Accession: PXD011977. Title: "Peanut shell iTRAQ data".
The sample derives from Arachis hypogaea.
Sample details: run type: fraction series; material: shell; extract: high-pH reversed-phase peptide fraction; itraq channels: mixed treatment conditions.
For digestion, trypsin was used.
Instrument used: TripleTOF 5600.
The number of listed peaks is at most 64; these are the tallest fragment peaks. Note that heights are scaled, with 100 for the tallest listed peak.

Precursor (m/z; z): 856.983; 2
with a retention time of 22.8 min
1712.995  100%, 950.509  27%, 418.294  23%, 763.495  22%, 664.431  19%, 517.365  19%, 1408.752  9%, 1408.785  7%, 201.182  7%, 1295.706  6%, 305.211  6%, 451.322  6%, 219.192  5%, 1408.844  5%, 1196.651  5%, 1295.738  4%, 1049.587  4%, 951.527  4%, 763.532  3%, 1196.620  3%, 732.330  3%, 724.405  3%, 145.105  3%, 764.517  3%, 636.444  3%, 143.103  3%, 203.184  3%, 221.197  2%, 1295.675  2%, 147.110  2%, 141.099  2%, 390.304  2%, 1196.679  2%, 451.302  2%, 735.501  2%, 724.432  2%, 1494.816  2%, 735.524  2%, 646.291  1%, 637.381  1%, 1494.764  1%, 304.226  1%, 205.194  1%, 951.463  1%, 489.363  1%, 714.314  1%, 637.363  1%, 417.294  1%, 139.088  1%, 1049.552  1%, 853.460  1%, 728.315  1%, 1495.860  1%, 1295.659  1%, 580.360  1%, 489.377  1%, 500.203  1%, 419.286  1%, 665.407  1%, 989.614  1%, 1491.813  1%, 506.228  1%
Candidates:
1. (+304.21)-LVFVPESGEK(+304.21) (99%)
Molecular formula: C65[13C]14H129N17[15N]2O22
Calculated mass: 1711.9970 Da
Backbone bonds with an ion: 9 of 9
Protein: Isocitrate dehydrogenase [NADP] (Ahy_A07g032256, A0A444YCA5)
Position in protein: 156-165
Protein's organism: Arachis hypogaea
Observed mass: 1711.951 Da
Stretches of unproven order: none
Identified fragments:
1712.995  100% <parent+>, 950.509  27% <y6+>, 418.294  23% <b1+>, 763.495  22% <b4+>, 664.431  19% <b3+>, 517.365  19% <b2+>, 1408.752  9% <none>, 1408.785  7% <none>, 201.182  7% <none>, 1295.706  6% <y9+>, 305.211  6% <cleaved tag>, 451.322  6% <y1+>, 219.192  5% <none>, 1408.844  5% <none>, 1196.651  5% <y8+>, 1295.738  4% <none>, 1049.587  4% <y7+>, 951.527  4% <y6+ iso1>, 763.532  3% <none>, 1196.620  3% <none>, 732.330  3% <none>, 724.405  3% <y4+>, 145.105  3% <none>, 764.517  3% <none>, 636.444  3% <a3+>, 143.103  3% <none>, 203.184  3% <none>, 221.197  2% <none>, 1295.675  2% <none>, 147.110  2% <none>, 141.099  2% <none>, 390.304  2% <a1+>, 1196.679  2% <none>, 451.302  2% <none>, 735.501  2% <a4+>, 724.432  2% <none>, 1494.816  2% <none>, 735.524  2% <none>, 646.291  1% <none>, 637.381  1% <y3+>, 1494.764  1% <none>, 304.226  1% <none>, 205.194  1% <none>, 951.463  1% <none>, 489.363  1% <none>, 714.314  1% <none>, 637.363  1% <none>, 417.294  1% <none>, 139.088  1% <none>, 1049.552  1% <none>, 853.460  1% <y5+>, 728.315  1% <none>, 1495.860  1% <none>, 1295.659  1% <none>, 580.360  1% <y2+>, 489.377  1% <a2+>, 500.203  1% <int(PESGE)>, 419.286  1% <none>, 665.407  1% <none>, 989.614  1% <b6+>, 1491.813  1% <none>, 506.228  1% <none>